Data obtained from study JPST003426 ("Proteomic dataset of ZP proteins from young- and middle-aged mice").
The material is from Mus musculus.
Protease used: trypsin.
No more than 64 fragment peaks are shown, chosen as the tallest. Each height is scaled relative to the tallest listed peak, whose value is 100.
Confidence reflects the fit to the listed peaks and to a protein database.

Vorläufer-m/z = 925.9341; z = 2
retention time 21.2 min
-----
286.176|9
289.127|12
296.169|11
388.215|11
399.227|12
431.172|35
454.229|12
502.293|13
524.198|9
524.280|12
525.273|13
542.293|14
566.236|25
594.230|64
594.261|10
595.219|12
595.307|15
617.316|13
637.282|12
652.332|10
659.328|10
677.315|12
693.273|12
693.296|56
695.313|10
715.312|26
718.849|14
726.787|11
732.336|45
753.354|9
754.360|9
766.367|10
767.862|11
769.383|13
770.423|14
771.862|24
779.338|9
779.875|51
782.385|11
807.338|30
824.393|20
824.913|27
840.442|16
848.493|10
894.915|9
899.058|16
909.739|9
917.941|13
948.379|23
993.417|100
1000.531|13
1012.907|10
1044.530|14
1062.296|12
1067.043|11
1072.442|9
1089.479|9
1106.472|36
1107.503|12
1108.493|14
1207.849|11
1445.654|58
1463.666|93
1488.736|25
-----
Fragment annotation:
388.215 y(4)
617.316 y(6)
1044.530 y(9)
431.172 b(3)
594.230 b(4)
693.296 b(5)
807.338 b(6)
993.417 b(7)
1463.666 b(11)
840.442 y(8)-H2O
1089.479 b(8)-NH3
1445.654 b(11)-H2O
289.127 a(2)
566.236 a(4)
779.338 a(6)
Ranking:
1) (cam)-VC(cam)NYVNWIQQTIAAN [75%]
Measured neutral mass: 1849.854 Da